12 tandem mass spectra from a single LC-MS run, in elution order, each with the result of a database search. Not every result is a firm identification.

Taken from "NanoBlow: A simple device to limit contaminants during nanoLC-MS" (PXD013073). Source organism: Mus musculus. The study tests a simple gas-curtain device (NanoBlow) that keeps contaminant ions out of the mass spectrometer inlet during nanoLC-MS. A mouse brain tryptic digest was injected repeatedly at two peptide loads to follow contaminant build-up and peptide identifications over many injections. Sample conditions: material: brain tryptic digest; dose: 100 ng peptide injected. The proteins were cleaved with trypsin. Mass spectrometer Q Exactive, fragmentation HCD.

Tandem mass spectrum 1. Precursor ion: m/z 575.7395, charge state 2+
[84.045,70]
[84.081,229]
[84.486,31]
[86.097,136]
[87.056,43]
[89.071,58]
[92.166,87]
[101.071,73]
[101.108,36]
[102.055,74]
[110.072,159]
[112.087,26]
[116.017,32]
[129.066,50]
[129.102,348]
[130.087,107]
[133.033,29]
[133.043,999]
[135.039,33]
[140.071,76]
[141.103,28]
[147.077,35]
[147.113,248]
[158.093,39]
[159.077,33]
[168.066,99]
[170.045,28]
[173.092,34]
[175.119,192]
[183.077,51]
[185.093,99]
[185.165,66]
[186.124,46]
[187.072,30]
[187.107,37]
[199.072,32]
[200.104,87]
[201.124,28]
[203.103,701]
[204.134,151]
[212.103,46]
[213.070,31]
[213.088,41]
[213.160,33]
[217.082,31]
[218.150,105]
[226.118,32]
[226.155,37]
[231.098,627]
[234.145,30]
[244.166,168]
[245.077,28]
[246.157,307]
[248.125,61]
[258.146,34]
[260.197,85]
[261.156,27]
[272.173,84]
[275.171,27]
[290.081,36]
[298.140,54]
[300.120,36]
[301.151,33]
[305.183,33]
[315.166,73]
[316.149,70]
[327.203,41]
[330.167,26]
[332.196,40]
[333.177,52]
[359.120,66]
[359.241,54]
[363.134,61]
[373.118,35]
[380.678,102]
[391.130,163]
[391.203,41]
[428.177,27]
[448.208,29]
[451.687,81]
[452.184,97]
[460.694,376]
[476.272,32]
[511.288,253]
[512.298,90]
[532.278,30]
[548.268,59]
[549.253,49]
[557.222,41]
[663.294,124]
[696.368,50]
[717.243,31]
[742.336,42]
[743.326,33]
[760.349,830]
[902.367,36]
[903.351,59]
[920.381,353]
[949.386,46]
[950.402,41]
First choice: TEC[+57.0215]PNTN[+0.9840]EGK
Confidence in the match: 0.90
Other candidates: TEC[+57.0215]PN[+0.9840]TNEGK (0.10)
Residues the ladder does not order: T1-E2
Peak identities (top candidate): Imm-E-H2O 84.045; Imm-K-NH3 84.081; Imm-N 87.056; Imm-K 101.108; Imm-E 102.055; y1-H2O 129.102; y1-NH3 130.087; Imm-C(cam) 133.043; y1 147.113; internal-EG-CO 159.077; y2-H2O 186.124; internal-EG 187.072; y2-NH3 187.107; internal-TN[+0.9840]-H2O 199.072; a2 203.103; y2 204.134; internal-PN 212.103; b2-H2O 213.088; internal-TN[+0.9840] 217.082; b2 231.098; internal-N[+0.9840]E 245.077; internal-EC[+57.0215] 290.081; y3-H2O 315.166; y3-NH3 316.149; y3 333.177; a3 363.134; b3-H2O 373.118; y7^2+ 380.678; b3 391.130; internal-PNTN[+0.9840] 428.177; y4 448.208; y8-H2O^2+ 451.687; y8-NH3^2+ 452.184; y8^2+ 460.694; y5 549.253; internal-PNTN[+0.9840]E 557.222; y6 663.294; y7-H2O 742.336; y7-NH3 743.326; y7 760.349; y8-H2O 902.367; y8-NH3 903.351; y8 920.381

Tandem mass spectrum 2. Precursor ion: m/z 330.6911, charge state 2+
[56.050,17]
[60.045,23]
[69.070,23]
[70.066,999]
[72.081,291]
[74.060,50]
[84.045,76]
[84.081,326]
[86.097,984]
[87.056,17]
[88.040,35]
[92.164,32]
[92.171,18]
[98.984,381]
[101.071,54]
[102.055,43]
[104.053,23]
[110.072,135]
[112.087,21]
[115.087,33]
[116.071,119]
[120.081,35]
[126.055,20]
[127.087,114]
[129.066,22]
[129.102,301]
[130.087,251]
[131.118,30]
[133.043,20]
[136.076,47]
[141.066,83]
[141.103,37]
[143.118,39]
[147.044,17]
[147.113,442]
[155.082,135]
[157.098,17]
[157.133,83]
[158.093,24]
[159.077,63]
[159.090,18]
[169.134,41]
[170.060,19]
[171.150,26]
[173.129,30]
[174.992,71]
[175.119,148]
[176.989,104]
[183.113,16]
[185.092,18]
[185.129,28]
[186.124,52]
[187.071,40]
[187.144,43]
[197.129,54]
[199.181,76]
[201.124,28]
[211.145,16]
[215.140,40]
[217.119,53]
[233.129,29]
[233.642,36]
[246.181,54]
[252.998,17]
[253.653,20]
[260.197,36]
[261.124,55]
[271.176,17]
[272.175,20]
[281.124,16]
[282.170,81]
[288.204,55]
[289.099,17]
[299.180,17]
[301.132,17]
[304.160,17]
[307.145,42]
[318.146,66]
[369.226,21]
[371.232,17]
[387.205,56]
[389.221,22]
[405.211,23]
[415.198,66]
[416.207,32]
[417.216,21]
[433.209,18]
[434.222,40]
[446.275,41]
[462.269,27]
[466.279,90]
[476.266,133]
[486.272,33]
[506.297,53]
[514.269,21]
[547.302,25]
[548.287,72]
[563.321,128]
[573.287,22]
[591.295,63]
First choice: none found

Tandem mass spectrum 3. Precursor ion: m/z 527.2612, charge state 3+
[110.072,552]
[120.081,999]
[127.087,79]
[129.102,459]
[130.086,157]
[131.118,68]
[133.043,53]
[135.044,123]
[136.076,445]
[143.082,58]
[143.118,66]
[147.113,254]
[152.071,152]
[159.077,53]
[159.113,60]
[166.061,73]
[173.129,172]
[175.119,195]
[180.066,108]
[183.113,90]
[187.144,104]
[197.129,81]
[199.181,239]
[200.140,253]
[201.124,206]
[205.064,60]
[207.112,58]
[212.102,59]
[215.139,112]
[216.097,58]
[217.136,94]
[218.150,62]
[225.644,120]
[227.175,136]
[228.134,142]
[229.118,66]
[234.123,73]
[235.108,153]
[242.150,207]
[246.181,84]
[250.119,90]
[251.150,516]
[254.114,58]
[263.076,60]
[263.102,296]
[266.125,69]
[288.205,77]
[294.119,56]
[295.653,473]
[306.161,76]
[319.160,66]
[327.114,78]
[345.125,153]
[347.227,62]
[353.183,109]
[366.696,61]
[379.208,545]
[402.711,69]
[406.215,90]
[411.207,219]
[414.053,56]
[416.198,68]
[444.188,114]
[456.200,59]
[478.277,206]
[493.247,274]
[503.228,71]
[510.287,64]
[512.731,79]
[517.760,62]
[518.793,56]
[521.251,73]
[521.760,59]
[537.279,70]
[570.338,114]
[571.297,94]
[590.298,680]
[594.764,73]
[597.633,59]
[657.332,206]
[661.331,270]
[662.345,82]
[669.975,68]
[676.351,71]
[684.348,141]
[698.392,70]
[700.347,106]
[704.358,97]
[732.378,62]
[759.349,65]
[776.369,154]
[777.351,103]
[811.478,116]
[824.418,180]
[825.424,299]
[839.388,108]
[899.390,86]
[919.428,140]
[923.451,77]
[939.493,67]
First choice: unknown

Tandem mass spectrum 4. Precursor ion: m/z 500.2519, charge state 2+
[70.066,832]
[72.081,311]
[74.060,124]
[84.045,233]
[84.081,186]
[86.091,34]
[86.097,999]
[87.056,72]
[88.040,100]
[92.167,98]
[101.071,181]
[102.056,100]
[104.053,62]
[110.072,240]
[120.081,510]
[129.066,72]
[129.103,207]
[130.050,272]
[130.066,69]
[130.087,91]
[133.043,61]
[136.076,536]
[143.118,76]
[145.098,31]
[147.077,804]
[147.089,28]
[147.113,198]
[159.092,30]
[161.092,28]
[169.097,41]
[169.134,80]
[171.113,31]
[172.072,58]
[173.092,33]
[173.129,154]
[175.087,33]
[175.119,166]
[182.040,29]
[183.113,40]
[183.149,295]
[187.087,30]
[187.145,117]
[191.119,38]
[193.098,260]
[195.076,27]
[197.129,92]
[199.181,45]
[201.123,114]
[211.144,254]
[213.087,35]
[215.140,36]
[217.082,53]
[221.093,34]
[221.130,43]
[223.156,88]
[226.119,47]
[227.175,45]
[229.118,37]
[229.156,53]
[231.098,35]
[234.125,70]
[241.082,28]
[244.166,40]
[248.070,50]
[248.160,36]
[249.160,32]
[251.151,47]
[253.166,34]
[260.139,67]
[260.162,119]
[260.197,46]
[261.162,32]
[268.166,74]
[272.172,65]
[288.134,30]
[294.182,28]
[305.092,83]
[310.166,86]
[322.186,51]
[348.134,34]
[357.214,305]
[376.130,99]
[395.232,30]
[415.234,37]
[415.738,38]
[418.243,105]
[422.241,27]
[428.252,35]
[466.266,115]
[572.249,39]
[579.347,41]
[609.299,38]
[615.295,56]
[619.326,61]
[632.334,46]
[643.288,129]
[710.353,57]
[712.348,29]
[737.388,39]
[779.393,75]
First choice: C[+57.0215]SGAPVAPLQ
Confidence in the match: 0.99
Residues the ladder does not order: C1-S2, P5-V6
Peak identities: Imm-P 70.066; Imm-V 72.081; Imm-Q-NH3 84.045; Imm-L/I 86.097; Imm-Q 101.071; y1-H2O 129.066; y1-NH3 130.050; a1 133.043; y1 147.077; internal-GAP 226.119; b2 248.070; y2 260.162; internal-APV 268.166; b3 305.092; a4 348.134; y3 357.214; b4 376.130; y4 428.252; b6 572.249; a7 615.295; b7 643.288

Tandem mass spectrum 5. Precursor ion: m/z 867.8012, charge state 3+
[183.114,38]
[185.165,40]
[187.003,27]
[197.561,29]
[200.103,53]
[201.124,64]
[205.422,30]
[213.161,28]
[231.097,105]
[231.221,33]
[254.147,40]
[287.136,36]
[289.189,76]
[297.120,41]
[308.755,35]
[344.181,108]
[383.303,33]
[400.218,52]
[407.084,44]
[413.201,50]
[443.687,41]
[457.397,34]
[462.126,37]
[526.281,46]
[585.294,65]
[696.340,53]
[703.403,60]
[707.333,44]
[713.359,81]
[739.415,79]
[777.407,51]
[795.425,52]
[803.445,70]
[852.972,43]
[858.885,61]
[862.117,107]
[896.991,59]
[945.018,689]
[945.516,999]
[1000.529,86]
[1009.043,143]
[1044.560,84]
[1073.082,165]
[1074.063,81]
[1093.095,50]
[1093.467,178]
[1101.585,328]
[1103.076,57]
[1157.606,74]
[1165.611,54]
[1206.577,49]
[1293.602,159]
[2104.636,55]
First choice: LSAQGGAQPSVEAPAPPRPTATQLTR
Confidence in the match: 0.90
Residues the ladder does not order: L1-S2, P9-S10, E12-A13, P14-R26
Peak identities: b2-H2O 183.114; internal-AQ 200.103; b2 201.124; b3-H2O 254.147; internal-SAQ 287.136; b4 400.218; internal-PSVE 413.201; b7 585.294; b8-NH3 696.340; y13^2+ 703.403; b8 713.359; y23^3+ 777.407; y15^2+ 803.445; y16^2+ 852.972; parent-NH3^3+ 862.117; y18^2+ 945.018; y18^2+ isotope 945.516; y19-NH3^2+ 1000.529; y19^2+ 1009.043; y20^2+ 1044.560; y21^2+ 1073.082; y22^2+ 1101.585; y23^2+ 1165.611

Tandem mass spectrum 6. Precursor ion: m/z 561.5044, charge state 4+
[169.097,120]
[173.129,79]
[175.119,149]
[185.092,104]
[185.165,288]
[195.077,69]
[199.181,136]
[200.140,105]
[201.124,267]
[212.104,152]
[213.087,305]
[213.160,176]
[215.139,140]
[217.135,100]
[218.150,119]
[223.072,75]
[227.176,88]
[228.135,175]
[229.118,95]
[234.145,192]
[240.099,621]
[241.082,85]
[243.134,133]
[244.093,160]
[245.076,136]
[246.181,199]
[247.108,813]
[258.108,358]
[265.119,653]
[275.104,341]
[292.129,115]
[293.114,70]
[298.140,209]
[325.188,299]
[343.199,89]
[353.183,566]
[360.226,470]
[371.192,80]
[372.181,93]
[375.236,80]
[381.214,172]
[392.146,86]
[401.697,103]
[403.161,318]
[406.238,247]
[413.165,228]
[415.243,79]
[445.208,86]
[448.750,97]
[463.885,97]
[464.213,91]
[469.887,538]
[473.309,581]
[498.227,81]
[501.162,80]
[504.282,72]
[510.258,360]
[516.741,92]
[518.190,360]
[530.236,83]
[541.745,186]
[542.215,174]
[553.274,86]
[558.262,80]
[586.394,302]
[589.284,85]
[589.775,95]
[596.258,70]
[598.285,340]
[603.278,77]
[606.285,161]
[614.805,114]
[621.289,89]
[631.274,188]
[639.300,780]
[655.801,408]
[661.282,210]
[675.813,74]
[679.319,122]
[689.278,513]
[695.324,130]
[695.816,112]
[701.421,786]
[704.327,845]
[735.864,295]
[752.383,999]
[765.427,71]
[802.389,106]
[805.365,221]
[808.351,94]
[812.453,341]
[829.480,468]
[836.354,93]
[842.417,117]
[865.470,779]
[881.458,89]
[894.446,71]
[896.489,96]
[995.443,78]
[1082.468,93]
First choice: FPAEDEFPDLSSHNNH[+57.0215]MAK
Confidence in the match: 0.20
Other candidates: FPAEDEFPDLSSH[+57.0215]NNHMAK (0.15)
Peak identities (top candidate): y2-H2O 200.140; y2-NH3 201.124; a2 217.135; y2 218.150; b4 445.208; y12^3+ 469.887; y8^2+ 498.227; y9^2+ 541.745; y10-H2O^2+ 589.284; y10-NH3^2+ 589.775; y10^2+ 598.285; y11^2+ 655.801; a6 661.282; b6 689.278; y12-H2O^2+ 695.324; y12-NH3^2+ 695.816; y12^2+ 704.327; a7 808.351; b7 836.354; y8 995.443

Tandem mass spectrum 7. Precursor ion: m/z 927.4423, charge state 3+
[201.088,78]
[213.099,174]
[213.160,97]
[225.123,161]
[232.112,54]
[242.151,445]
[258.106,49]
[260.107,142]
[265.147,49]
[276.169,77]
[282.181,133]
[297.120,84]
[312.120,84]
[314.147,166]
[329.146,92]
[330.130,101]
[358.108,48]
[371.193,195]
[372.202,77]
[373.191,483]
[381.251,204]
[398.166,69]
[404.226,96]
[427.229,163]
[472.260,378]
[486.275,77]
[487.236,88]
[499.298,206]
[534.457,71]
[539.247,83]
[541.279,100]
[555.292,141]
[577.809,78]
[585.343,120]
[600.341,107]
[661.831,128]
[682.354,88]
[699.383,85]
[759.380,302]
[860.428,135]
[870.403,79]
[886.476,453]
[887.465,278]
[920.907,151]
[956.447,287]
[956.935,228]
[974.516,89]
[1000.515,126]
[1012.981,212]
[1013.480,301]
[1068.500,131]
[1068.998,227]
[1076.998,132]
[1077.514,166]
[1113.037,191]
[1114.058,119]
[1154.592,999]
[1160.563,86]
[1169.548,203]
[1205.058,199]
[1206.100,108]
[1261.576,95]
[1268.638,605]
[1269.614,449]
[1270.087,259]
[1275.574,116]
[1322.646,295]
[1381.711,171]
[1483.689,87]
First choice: LQEANAQLAEQTC[+57.0215]PHDLEMTPVQR picked at isotope +1
Confidence in the match: 0.40
Other candidates: LQEANAQ[+0.9840]LAEQTC[+57.0215]PHDLEMTPVQR (0.30); LQEAN[+0.9840]AQLAEQTC[+57.0215]PHDLEMTPVQR (0.05); LQEANAQLAEQ[+0.9840]TC[+57.0215]PHDLEMTPVQR (0.05)
Peak identities (top candidate): b2-NH3 225.123; b2 242.151; internal-NAQ 314.147; internal-QEA 329.146; b3 371.193; internal-NAQL 427.229; y4 499.298; b5-NH3 539.247; y5 600.341; y11^2+ 661.831; y7 860.428; y15^2+ 920.907; y16^2+ 956.447; y17^2+ 1012.981; y17^2+ isotope 1013.480; y18-NH3^2+ 1068.500; y18-NH3^2+ isotope 1068.998; y18^2+ 1076.998; y20-H2O^2+ 1160.563; y20^2+ 1169.548; y21^2+ 1205.058; y22^2+ 1269.614; y11 1322.646

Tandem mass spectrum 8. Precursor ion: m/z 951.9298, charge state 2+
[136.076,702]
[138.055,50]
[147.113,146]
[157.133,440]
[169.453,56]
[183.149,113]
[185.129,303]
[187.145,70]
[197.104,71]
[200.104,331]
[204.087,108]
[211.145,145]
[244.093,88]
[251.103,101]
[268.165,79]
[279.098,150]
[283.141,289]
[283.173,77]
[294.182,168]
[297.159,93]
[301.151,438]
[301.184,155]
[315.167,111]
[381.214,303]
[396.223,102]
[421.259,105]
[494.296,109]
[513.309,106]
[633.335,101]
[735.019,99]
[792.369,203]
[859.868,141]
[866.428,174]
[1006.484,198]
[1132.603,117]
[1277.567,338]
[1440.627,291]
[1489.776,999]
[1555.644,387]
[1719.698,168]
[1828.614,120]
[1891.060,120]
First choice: ALYDYD[-18.0106]GQEQDELSFK
Confidence in the match: 0.80
Peak identities: Imm-Y 136.076; y1 147.113; a2 157.133; b2 185.129; internal-QD 244.093; internal-YD-CO 251.103; internal-YD 279.098; y2 294.182; y3 381.214; y4 494.296; y14^2+ 859.868; y7 866.428; y11 1277.567; y12 1440.627

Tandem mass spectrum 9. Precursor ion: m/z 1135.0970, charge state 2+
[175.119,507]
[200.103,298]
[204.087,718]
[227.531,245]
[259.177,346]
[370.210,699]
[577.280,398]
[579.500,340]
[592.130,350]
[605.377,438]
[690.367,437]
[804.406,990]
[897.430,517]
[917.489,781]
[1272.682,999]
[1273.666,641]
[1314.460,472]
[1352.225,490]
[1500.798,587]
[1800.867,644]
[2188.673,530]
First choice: VAAQVDGGAQVQQVLNIEC[+57.0215]LR picked at isotope +1
Confidence in the match: 0.45
Other candidates: VAAQVDGGAQVQ[+0.9840]QVLNIEC[+57.0215]LR (0.15); VAAQVDGGAQVQQ[+0.9840]VLNIEC[+57.0215]LR (0.15); VAAQVDGGAQ[+0.9840]VQQVLNIEC[+57.0215]LR (0.05)
Peak identities (top candidate): y1 175.119; internal-AQ 200.103; b4 370.210; y4 577.280; y5 690.367; y6 804.406; b10 897.430; y7 917.489; y10 1272.682

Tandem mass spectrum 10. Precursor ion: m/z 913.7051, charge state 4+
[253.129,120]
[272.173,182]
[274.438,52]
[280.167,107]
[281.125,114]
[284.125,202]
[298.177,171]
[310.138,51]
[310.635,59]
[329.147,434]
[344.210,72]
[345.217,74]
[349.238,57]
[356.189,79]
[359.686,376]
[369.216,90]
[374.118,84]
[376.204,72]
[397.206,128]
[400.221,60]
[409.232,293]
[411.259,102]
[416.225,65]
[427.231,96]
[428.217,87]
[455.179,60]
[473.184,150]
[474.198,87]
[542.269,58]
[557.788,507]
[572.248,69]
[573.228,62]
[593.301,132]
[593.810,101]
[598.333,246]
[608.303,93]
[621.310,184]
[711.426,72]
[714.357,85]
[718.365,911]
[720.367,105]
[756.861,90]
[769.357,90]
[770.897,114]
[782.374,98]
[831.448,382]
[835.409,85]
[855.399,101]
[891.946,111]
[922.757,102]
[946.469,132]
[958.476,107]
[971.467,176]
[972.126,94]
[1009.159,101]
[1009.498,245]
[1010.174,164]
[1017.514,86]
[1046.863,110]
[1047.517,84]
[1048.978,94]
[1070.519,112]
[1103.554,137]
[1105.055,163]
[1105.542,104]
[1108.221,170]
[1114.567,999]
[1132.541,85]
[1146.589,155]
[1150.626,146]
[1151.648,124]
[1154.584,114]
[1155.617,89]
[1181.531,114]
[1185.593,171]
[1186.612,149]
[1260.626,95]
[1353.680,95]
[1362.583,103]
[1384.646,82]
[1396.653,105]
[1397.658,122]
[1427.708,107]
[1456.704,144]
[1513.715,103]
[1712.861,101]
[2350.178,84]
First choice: DVNPSILFSSQQEHQDTLALGGQAPADLPPDHPR picked at isotope +1
Confidence in the match: 0.85
Residues the ladder does not order: D1-N3, P4-S5, F8-E13, H14-A19, G21-Q23, P30-D31, P33-R34
Peak identities: y2 272.173; internal-PSI-H2O 280.167; internal-PAD 284.125; internal-PSI 298.177; internal-PPD 310.138; b3 329.147; y6^2+ 359.686; internal-PADL 397.206; y3 409.232; internal-PSIL 411.259; y7^2+ 416.225; y10^2+ 557.788; y11^2+ 593.301; b6-H2O 608.303; y5 621.310; y14^2+ 714.357; y6 718.365; y15^2+ 770.897; y7 831.448; y8 946.469; y27^3+ 971.467; y28^3+ 1009.159; y28^3+ isotope 1009.498; y9 1017.514; y29^3+ 1046.863; y21^2+ 1103.554; y31^3+ 1108.221; y10 1114.567; b21-NH3^2+ 1132.541; y11 1185.593; y14 1427.708; y27^2+ 1456.704

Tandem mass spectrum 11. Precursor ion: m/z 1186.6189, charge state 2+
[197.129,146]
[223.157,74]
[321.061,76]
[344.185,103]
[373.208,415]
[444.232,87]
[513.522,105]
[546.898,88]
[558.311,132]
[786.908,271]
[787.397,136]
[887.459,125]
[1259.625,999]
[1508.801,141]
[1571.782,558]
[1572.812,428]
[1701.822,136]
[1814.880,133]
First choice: ITLTEIEPPLM[+15.9949]TATQETIPEK picked at isotope +1
Confidence in the match: 0.25
Other candidates: ITLTEIEPPLM[+15.9949]TATQ[+0.9840]ETIPEK (0.20)
Peak identities (top candidate): b2-H2O 197.129; y3 373.208; b5 558.311; y14 1571.782

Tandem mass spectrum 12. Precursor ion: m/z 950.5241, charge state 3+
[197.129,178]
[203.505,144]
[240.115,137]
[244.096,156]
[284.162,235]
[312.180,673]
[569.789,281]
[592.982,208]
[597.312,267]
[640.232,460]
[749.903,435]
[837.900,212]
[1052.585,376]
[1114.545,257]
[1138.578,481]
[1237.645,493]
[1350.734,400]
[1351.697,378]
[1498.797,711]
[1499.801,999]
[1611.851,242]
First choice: VVLRGEVAYIDGQVLVPPGYGQDVRK and a sodium ion in place of a proton (+21.982 Da), position not fixed by the fragments
Confidence in the match: 0.40
Other candidates: IPENVSLQDAAVLPVSYGTAILAVDHR picked at isotope +1 (0.15)
Peak identities (top candidate): y10^2+ 569.789; y10 1138.578; y11 1237.645; y12 1350.734